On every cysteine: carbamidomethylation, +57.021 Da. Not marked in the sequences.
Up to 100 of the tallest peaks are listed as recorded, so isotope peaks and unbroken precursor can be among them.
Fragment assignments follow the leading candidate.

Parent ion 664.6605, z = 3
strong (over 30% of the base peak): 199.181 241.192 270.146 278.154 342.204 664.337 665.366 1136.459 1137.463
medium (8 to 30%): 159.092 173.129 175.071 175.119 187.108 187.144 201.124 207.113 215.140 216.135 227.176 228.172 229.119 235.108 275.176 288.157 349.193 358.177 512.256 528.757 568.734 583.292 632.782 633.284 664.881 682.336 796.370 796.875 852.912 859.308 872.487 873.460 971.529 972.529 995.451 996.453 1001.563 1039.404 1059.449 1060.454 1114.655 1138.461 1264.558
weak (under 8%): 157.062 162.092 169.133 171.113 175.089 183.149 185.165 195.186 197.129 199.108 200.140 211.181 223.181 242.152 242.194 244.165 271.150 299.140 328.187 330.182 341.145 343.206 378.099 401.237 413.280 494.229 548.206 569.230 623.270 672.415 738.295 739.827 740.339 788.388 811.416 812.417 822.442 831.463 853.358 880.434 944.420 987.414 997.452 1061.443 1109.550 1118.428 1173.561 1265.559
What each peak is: y2+ +MK at 278.154; y4+ +TD at 494.229; y5+ +E at 623.270; y6+ +D at 738.295; y8+ +WD at 1039.404; y9+ +P at 1136.459; y9++ at 568.734; y10+ +K at 1264.558; y10++ at 632.782; y12++ +DV at 739.827; y13++ +L at 796.370; y14++ +L at 852.912; b2+ +SS at 175.071; b3+ +I at 288.157; b4+ +L at 401.237; b2-H2O+ at 157.062; b3-H2O+ at 270.146; internal LDV at 328.187; internal LLD at 342.204; Imm-W at 159.092; b3-H2O+ isotope at 271.150; internal LLD isotope at 343.206; y10++ isotope at 633.284; y13++ isotope at 796.875; y9+ isotope at 1137.463; y9+ 2nd isotope at 1138.461; y10+ isotope at 1265.559
Ranked matches:
1. SSILLDVKPWDDETDMK - 99%
Modified residues: none
Chemical formula: C87H138N20O31S
Matched intensity: 37%
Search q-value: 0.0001
Residues whose order the peaks leave open: D6-V7, W10-D11, T14-D15, M16-K17

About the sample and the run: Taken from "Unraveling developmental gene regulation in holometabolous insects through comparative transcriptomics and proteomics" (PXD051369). The analysed material came from Bombyx mori. Sample details: material: whole animal; time: pupa, day 3 post-pupation; stage: pupa. Digest: trypsin. Acquisition details: instrument Orbitrap Exploris 480, fragmentation HCD.